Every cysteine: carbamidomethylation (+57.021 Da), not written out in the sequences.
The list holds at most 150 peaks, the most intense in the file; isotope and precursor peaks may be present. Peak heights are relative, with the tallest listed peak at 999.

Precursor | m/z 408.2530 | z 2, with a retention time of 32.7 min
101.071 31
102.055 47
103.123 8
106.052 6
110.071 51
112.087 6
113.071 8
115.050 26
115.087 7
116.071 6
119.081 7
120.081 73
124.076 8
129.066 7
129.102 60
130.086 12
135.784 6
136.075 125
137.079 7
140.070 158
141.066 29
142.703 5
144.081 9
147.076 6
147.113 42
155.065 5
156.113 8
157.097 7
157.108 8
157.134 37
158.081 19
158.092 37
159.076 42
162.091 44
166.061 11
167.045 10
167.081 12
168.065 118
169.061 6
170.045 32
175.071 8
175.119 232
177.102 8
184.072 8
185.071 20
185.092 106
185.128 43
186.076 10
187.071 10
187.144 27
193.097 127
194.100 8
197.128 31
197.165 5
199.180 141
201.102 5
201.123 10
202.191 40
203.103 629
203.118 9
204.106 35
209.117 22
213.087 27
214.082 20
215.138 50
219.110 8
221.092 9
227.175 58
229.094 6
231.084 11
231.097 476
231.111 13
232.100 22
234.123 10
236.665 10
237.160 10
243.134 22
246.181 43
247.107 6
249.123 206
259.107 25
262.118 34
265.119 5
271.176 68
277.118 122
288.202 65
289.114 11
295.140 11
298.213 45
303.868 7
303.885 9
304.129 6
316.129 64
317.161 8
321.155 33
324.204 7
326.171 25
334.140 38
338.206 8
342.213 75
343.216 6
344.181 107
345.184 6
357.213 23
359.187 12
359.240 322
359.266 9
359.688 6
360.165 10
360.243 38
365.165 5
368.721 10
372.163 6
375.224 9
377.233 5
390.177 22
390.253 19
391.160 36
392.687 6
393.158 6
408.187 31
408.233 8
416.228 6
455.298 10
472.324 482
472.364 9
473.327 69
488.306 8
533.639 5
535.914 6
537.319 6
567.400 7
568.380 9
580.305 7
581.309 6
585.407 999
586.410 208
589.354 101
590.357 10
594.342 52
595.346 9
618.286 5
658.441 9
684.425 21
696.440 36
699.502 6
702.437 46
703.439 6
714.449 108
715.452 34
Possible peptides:
* TELIALR, confident
Elemental formula: C36H66N10O11; Calculated monoisotopic mass: 814.4913 Da; Error: +0.2 ppm; Share of listed intensity explained: 62%; Bonds covered: 6 of 6; From protein: Actin filament-associated protein 1-like 1 (AFAP1L1, Q8TED9); Position in protein: 638-644; Organism: Homo sapiens
Fragment annotation: 175.119 y1 +R, 288.202 y2 +L, 359.240 y3 +A, 472.324 y4 +I, 236.665 y4(2+), 585.407 y5 +L, 714.449 y6 +E, 231.097 b2 +TE, 344.181 b3 +L, 157.108 y1-18, 158.092 y1-17, 271.176 y2-17, 342.213 y3-17, 455.298 y4-17, 568.380 y5-17, 696.440 y6-18, 213.087 b2-18, 326.171 b3-18, 203.103 a2, 157.134 int(IA-28), 185.128 int(IA), 199.180 int(LI-28), 215.138 int(EL-28), 227.175 int(LI), 243.134 int(EL), 298.213 int(LIA), 102.055 immonium E, 112.087 immonium R-17, 204.106 a2 iso1, 232.100 b2 iso1, 343.216 y3-17 iso1, 345.184 b3 iso1, 473.327 y4 iso1, 586.410 y5 iso1, 715.452 y6 iso1

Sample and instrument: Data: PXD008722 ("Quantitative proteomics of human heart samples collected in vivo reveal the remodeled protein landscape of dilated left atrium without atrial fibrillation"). In terms of species, the sample is from Homo sapiens. The sample: material: right atrium biopsy; clinical group: mitral valve regurgitation; fraction: 10. Protease: trypsin. Setup: Q Exactive, HCD.